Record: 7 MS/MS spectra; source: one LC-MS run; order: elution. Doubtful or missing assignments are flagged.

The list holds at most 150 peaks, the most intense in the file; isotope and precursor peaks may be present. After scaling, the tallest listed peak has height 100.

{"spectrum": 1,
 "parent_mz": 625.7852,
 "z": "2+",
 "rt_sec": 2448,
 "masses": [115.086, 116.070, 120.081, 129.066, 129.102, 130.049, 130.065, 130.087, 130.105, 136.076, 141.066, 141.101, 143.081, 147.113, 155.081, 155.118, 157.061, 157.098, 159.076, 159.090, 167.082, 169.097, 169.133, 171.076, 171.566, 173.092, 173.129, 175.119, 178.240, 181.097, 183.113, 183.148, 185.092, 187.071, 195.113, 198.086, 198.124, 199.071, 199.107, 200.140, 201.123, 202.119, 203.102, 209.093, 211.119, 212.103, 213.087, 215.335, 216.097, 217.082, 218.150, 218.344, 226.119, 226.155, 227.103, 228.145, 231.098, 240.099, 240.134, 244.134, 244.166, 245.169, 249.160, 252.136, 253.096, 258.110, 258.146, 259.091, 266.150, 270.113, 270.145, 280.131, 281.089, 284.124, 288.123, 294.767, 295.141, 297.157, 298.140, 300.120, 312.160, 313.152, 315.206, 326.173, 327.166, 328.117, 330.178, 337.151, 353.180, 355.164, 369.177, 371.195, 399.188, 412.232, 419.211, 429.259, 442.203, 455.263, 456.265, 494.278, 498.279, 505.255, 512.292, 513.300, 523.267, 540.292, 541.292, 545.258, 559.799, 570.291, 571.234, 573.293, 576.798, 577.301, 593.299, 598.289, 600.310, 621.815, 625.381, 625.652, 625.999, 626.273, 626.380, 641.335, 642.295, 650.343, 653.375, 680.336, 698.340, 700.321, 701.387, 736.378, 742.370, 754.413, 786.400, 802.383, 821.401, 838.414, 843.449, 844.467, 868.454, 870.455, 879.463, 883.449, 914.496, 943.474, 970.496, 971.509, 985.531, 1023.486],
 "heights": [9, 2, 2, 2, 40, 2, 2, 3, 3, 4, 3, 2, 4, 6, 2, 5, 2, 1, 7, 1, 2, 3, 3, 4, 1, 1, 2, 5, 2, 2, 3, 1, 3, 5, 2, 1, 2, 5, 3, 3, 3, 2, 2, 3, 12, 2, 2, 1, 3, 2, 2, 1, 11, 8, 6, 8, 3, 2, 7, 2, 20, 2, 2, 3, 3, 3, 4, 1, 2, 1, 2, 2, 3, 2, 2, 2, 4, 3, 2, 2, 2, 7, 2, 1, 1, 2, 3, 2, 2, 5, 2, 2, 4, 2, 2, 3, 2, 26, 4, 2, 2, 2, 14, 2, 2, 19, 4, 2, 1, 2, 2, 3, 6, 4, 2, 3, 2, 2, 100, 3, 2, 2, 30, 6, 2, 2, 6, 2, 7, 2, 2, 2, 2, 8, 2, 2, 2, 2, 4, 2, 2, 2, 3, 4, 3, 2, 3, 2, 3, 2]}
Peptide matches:
1. S(+79.97)LSELADPNPK [0.80]
2. SLS(+79.97)ELADPNPK [0.10]
Localization is not certain.
From protein: PH and SEC7 domain-containing protein 1 (Psd, Q5DTT2)
Peak labels (top candidate): 147.113 = y1 +K; 244.166 = y2 +P; 455.263 = y4 +PN; 570.291 = y5 +D; 641.335 = y6 +A; 754.413 = y7 +L; 883.449 = y8 +E; 970.496 = y9 +S; 281.089 = b2 +S(+79.97)L; 129.102 = y1-18; 130.087 = y1-17; 226.155 = y2-18; 312.160 = y6-18^2; 183.113 = b2-98; 270.145 = b3-98; 399.188 = b4-98; 698.340 = b7-98; 253.096 = a2; 576.798 = prec-98^2; 284.124 = int. ADP; 245.169 = y2 isotope; 456.265 = y4 isotope; 577.301 = prec-98^2 isotope

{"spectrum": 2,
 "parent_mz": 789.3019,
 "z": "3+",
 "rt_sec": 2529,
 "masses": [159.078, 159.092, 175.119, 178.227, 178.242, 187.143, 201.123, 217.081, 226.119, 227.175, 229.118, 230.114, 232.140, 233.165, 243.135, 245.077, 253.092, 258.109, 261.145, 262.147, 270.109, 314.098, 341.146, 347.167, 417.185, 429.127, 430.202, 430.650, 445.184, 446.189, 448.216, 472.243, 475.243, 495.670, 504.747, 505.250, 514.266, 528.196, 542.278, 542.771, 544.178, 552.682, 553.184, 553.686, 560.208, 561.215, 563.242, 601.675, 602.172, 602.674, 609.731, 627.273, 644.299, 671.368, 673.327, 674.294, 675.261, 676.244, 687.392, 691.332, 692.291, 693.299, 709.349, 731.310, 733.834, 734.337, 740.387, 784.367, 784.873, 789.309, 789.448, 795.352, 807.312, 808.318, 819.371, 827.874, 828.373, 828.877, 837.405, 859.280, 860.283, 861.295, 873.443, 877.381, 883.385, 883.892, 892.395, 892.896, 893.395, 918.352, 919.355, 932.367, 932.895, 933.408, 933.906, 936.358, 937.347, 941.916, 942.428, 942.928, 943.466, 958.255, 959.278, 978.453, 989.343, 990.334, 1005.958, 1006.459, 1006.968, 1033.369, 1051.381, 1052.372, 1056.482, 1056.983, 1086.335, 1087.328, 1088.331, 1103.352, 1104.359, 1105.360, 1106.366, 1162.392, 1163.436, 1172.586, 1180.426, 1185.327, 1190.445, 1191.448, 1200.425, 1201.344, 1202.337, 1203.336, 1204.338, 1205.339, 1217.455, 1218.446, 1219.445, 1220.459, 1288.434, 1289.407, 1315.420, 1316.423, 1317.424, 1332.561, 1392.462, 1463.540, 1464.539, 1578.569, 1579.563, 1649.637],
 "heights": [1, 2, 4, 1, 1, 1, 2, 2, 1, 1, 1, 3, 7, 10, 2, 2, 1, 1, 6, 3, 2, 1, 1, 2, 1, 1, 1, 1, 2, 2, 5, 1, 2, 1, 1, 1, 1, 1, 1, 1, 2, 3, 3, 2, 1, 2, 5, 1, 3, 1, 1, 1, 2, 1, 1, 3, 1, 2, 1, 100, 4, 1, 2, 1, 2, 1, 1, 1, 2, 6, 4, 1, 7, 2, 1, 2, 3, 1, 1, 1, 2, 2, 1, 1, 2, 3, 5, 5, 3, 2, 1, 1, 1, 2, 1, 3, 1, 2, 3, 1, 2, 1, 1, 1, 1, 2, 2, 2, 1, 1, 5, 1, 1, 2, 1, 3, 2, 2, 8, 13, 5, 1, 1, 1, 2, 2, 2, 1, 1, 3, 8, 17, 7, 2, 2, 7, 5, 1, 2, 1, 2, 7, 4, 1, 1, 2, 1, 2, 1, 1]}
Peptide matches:
1. FLESAAADVS(+79.97)DEDEDEDTDGR [0.95]
Modified residues: phosphorylation on S10
Chemical formula: C91H137N24O48P
From protein: Striatin (Strn, O55106)
Peak labels: 175.119 = y1 +R; 232.140 = y2 +G; 347.167 = y3 +D; 448.216 = y4 +T; 563.242 = y5 +D; 692.291 = y6 +E; 807.312 = y7 +D; 936.358 = y8 +E; 1051.381 = y9 +D; 1180.426 = y10 +E; 430.202 = y4-18; 675.261 = y6-17; 918.352 = y8-18; 1033.369 = y9-18; 1463.540 = y13-98; 1578.569 = y14-98; 1332.561 = b13-98; 233.165 = a2; 693.299 = y6 isotope; 808.318 = y7 isotope; 919.355 = y8-18 isotope; 1464.539 = y13-98 isotope; 1579.563 = y14-98 isotope

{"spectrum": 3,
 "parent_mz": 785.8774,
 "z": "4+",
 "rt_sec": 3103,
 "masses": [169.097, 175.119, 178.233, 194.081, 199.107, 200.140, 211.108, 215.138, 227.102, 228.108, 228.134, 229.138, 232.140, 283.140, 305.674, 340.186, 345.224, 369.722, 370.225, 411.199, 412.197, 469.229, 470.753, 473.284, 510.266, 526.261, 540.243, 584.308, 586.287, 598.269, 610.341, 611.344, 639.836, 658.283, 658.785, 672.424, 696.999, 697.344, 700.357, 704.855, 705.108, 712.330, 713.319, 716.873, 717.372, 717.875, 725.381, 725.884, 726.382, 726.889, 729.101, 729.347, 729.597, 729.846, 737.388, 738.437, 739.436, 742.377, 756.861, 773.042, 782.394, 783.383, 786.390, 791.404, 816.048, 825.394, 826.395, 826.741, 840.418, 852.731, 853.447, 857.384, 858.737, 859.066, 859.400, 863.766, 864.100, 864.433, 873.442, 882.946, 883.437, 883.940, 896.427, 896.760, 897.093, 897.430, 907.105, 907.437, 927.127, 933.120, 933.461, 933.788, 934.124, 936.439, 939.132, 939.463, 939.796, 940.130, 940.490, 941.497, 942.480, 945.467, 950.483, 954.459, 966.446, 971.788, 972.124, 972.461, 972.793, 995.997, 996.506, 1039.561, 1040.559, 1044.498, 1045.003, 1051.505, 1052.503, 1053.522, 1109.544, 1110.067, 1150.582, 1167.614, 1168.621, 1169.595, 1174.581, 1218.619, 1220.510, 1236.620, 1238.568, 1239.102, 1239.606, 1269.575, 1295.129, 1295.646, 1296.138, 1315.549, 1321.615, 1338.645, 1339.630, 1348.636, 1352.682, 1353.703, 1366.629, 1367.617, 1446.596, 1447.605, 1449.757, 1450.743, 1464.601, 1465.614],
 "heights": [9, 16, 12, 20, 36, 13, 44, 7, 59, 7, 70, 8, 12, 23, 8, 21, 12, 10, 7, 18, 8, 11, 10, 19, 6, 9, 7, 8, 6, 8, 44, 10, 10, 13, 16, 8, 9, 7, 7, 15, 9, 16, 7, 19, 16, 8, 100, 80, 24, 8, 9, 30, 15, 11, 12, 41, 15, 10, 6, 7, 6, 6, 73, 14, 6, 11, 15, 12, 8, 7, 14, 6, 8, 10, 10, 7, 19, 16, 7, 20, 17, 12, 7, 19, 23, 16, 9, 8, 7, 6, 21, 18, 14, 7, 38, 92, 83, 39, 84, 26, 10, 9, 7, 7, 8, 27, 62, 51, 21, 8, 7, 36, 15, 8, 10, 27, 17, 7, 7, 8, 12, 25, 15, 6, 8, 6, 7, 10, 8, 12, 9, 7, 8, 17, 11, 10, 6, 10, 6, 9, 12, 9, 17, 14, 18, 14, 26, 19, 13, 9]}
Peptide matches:
1. VQPEIEELDRS(+79.97)PSMPGQQVSDKHQLGR [0.95]
2. VQPEIEELDRSPS(+79.97)MPGQQVSDKHQLGR [0.05]
Localization is not certain.
Modified residues: phosphorylation on S11
Chemical formula: C128H211N40O48PS
From protein: Synaptotagmin-5 (Syt5, Q9R0N5)
Peak labels (top candidate): 175.119 = y1 +R; 232.140 = y2 +G; 345.224 = y3 +L; 473.284 = y4 +Q; 610.341 = y5 +H; 305.674 = y5^2; 738.437 = y6 +K; 369.722 = y6^2; 853.447 = y7 +D; 940.490 = y8 +S; 470.753 = y8^2; 1039.561 = y9 +V; 1167.614 = y10 +Q; 584.308 = y10^2; 1352.682 = y12 +GQ; 1449.757 = y13 +P; 725.381 = y13^2; 882.946 = y16^2 +PSM; 966.446 = y17^2 +S(+79.97); 1044.498 = y18^2 +R; 858.737 = y22^3; 896.427 = y23^3 +I; 971.788 = y25^3 +PE; 228.134 = b2 +VQ; 825.394 = b7; 1053.522 = b9 +LD; 1150.582 = y10-17; 639.836 = y11-17^2; 716.873 = y13-17^2; 782.394 = y14-17^2; 1109.544 = y20-98^2; 1295.129 = y23-98^2; 211.108 = b2-17; 200.140 = a2; 199.107 = int. PE-28; 227.102 = int. PE; 283.140 = int. PGQ; 340.186 = int. PEI; 411.199 = int. PGQQ; 469.229 = int. PEIE; 510.266 = int. PGQQV; 598.269 = int. PEIEE; 228.108 = int. PE isotope; 229.138 = b2 isotope; 370.225 = y6^2 isotope; 611.344 = y5 isotope; 717.372 = y13-17^2 isotope; 717.875 = y13-17^2 2nd isotope; 725.884 = y13^2 isotope; 726.382 = y13^2 2nd isotope; 726.889 = y13^2 3rd isotope; 739.436 = y6 isotope; 859.066 = y22^3 isotope; 859.400 = y22^3 2nd isotope; 896.760 = y23^3 isotope; 897.093 = y23^3 2nd isotope; 897.430 = y23^3 3rd isotope; 941.497 = y8 isotope; 972.124 = y25^3 isotope; 972.461 = y25^3 2nd isotope; 972.793 = y25^3 3rd isotope; 1040.559 = y9 isotope; 1045.003 = y18^2 isotope; 1168.621 = y10 isotope

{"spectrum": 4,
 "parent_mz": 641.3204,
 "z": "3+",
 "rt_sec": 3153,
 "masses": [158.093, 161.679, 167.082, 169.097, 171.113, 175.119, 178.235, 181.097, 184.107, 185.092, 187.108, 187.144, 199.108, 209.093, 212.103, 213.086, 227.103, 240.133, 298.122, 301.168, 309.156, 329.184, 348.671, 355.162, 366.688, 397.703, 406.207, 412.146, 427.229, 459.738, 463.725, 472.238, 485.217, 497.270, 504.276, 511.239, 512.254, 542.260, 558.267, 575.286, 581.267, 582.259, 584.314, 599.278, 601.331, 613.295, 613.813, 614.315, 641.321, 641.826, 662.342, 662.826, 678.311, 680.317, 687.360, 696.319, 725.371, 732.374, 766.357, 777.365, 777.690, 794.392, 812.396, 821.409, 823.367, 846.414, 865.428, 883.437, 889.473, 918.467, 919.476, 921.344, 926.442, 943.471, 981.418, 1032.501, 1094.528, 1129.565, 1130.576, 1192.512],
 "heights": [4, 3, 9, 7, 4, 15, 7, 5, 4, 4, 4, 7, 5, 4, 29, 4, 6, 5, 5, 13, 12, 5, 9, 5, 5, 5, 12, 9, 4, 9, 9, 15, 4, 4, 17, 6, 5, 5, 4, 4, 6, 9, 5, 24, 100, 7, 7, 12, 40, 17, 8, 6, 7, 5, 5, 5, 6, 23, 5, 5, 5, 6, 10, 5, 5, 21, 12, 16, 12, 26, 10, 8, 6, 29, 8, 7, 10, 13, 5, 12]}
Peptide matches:
1. QGQDVAPPPNPGDQIFNK [0.90]
Modified residues: none
Chemical formula: C84H128N24O28
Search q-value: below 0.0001
From protein: Microtubule-associated protein RP/EB family member 3 (Mapre3, Q6PER3)
Peak labels: 821.409 = y7; 918.467 = y8 +P; 459.738 = y8^2; 1032.501 = y9 +N; 1129.565 = y10 +P; 613.813 = y11^2 +P; 662.342 = y12^2 +P; 599.278 = b6; 504.276 = y4-17; 412.146 = b4-17; 581.267 = b6-18; 158.093 = a2; 641.321 = prec^3; 309.156 = int. PPN; 406.207 = int. PPPN; 919.476 = y8 isotope; 1130.576 = y10 isotope

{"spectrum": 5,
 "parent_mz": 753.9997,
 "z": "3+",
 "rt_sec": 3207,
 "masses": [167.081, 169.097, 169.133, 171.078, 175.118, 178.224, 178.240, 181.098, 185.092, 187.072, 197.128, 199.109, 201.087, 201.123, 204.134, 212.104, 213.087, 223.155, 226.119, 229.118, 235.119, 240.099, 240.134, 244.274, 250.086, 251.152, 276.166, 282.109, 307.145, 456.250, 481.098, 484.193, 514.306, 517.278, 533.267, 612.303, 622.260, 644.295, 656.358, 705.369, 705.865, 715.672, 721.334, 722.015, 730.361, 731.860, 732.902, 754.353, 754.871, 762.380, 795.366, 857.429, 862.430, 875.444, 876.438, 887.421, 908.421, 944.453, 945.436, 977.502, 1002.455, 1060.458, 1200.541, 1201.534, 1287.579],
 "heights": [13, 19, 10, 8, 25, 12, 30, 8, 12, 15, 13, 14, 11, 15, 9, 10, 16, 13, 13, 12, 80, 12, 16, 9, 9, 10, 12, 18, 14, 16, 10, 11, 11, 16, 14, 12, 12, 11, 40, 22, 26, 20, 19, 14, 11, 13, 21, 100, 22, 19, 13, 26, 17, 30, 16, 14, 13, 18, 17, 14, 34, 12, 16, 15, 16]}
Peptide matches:
1. HPS(+79.97)IETLDSPTGSHVEWC(+57.02)K [0.60]
2. HPSIET(+79.97)LDSPTGSHVEWC(+57.02)K [0.25]
Localization is not certain.
From protein: Phosphatidylinositol-3-phosphate phosphatase MTMR1 (Mtmr1, Q9Z2C4)
Peak labels (top candidate): 307.145 = y2 +C(+57.02)K; 622.260 = y4 +EW; 721.334 = y5 +V; 945.436 = y7 +SH; 1002.455 = y8 +G; 1200.541 = y10 +PT; 1287.579 = y11 +S; 644.295 = y11^2; 235.119 = b2 +HP; 1201.534 = y10 isotope

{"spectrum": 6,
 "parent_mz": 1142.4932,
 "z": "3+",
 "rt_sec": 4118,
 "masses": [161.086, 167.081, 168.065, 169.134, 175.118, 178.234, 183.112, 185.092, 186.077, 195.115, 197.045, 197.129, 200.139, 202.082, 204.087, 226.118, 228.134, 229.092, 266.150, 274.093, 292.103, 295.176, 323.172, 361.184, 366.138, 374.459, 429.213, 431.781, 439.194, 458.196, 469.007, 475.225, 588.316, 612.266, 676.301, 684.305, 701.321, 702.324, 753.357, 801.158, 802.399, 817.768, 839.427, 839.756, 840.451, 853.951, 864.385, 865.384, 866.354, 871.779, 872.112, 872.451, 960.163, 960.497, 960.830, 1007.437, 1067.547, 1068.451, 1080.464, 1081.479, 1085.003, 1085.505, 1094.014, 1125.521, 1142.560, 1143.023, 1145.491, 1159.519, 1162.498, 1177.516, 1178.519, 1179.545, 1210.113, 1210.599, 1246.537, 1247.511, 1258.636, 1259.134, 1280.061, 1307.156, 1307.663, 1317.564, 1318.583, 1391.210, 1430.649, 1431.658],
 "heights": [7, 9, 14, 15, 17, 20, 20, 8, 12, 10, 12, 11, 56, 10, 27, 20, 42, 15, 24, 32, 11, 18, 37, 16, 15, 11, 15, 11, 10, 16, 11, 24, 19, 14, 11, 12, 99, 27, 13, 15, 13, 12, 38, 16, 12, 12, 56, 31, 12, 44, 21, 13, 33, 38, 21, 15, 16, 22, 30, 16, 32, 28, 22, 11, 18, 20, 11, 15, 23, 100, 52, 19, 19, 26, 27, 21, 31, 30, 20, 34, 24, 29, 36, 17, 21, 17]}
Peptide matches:
1. NLNNSNLFSPVNHDSEDLAS(+79.97)PSEYPENGER [0.90]
Modified residues: phosphorylation on S20
Chemical formula: C140H210N41O58P
From protein: Nuclear pore complex protein Nup98-Nup96 (Nup98, Q6PFD9)
Peak labels: 175.118 = y1 +R; 361.184 = y3 +GE; 475.225 = y4 +N; 701.321 = y6 +PE; 864.385 = y7 +Y; 1080.464 = y9 +SE; 1177.516 = y10 +P; 228.134 = b2 +NL; 458.196 = y4-17; 684.305 = y6-17; 1246.537 = y11-98; 1317.564 = y12-98; 1430.649 = y13-98; 1007.437 = y18-98^2; 1162.498 = y21-98^2; 439.194 = b4-17; 753.357 = b7-17; 200.139 = a2; 429.213 = int. LNNS; 702.324 = y6 isotope; 865.384 = y7 isotope; 1178.519 = y10 isotope; 1431.658 = y13-98 isotope

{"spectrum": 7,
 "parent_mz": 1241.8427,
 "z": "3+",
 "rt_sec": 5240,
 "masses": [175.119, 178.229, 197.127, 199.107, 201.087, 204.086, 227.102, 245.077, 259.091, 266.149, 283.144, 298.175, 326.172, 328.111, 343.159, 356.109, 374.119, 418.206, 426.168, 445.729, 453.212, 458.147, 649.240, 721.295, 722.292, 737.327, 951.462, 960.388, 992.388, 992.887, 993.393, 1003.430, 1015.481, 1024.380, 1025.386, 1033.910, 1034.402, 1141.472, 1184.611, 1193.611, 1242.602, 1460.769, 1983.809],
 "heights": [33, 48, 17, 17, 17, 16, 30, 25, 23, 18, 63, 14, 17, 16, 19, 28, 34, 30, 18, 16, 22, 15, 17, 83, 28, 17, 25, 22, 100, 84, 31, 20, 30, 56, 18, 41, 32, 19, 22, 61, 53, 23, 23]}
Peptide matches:
1. YFDEEFTAQTITIT(+79.97)PPEKYDDDGMDGMDNER [0.55]
Peak labels: 175.119 = y1 +R; 418.206 = y3 +NE; 721.295 = y6 +GMD; 1024.380 = y9 +GMD; 992.388 = y17^2; 426.168 = b3 +YFD; 1033.910 = y18-98^2; 283.144 = a2; 199.107 = int. PE-28; 227.102 = int. PE; 245.077 = int. DE; 259.091 = int. EE; 356.109 = int. DEE-18; 374.119 = int. DEE; 722.292 = y6 isotope; 992.887 = y17^2 isotope; 993.393 = y17^2 2nd isotope; 1025.386 = y9 isotope

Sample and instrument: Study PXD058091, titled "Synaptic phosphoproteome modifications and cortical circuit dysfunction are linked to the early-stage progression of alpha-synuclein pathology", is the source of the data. Origin (species): Mus musculus. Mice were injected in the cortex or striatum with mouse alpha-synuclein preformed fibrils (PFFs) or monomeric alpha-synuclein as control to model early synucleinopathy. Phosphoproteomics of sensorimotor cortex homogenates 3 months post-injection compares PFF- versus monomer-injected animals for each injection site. Sample conditions: strain: C57; material: sensorimotor cortex homogenate; treatment: alpha-synuclein preformed fibrils; time: 3 months post-injection; extract: phosphopeptide enrichment (PolyMAC). Proteins were cut into peptides with trypsin. Instrument: Orbitrap Fusion Lumos; fragmentation: HCD.